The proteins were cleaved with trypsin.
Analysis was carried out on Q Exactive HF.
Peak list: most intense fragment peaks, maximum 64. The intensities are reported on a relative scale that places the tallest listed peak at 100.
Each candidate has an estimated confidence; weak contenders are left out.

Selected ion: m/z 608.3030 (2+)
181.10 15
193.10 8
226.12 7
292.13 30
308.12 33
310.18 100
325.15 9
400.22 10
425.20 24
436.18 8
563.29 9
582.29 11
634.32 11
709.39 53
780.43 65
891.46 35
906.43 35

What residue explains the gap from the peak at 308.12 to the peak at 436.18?
The gap amounts to 128.06; the matching residue is glutamine (Q) at residue mass 128.06.

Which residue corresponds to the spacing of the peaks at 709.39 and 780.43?
The gap amounts to 71.04; the matching residue is alanine (A) at residue mass 71.04.

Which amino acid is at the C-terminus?
Lysine (K).

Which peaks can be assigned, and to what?
310.18 y2+
425.20 y3+
709.39 y6+
780.43 y7+
308.12 b3+
436.18 b4+
906.43 b9+
891.46 y8-NH3+
292.13 internal-YQ
400.22 internal-GVKD

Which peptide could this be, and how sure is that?
* SGYQAGVKDYK (very strong, 99%)

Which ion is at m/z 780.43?
Ion: y7+. m/z: 780.43. Corresponds to the last 7 residues (AGVKDYK), charge 1+.

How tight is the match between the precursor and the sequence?
The calculated m/z equals 608.3039; accordingly, the error equals -1.4 ppm.

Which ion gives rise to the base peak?
m/z 310.18 represents y2+, namely the last 2 residues (YK), charge 1+.

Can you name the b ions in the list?
b3, b4 and b9.